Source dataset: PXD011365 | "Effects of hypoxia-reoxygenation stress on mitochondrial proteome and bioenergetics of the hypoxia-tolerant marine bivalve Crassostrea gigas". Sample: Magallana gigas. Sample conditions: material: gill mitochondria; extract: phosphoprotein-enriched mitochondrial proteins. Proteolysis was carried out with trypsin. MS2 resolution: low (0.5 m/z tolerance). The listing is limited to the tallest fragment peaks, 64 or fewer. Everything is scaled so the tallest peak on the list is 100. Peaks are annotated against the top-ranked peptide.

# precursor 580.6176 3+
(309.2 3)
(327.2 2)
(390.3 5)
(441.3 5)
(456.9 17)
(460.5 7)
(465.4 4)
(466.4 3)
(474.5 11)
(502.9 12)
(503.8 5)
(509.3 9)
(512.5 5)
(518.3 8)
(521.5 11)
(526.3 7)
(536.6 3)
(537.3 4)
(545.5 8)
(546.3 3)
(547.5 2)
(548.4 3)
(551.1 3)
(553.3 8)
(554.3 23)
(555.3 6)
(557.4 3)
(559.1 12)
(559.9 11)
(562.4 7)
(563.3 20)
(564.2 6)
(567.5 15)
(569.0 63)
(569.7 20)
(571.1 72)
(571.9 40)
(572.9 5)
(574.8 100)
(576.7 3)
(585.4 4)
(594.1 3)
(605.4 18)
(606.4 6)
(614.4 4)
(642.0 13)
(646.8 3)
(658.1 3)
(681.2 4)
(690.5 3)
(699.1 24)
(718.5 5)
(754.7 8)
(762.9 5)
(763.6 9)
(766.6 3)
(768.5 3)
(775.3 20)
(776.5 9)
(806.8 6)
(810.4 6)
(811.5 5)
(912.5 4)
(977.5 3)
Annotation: 518.3 y4; 605.4 y5 +S; 775.3 y7 +GL; 912.5 y8 +H; 456.9 y8^2; 521.5 y9^2 +E; 585.4 y10^2 +Q; 642.0 y11^2 +I; 762.9 y13^2 +QN; 571.1 b5; 553.3 b5-H2O; 554.3 b5-NH3; 502.9 b9-H2O^2 or y13-H2O^3; 699.1 b6 or y12^2; 574.8 precursor-H2O^3; 555.3 b5-NH3 13C; 606.4 y5 13C; 776.5 y7 13C
Proposed peptides:
1) QSQNIQEHGLSQSQR	0.99
Mods: none; Molecular formula: C69H114N26O27; Theoretical neutral mass: 1738.8347 Da; Intensity explained: 50%; Bond coverage: 8 of 14; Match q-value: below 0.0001; Precursor neutral mass: 1738.831 Da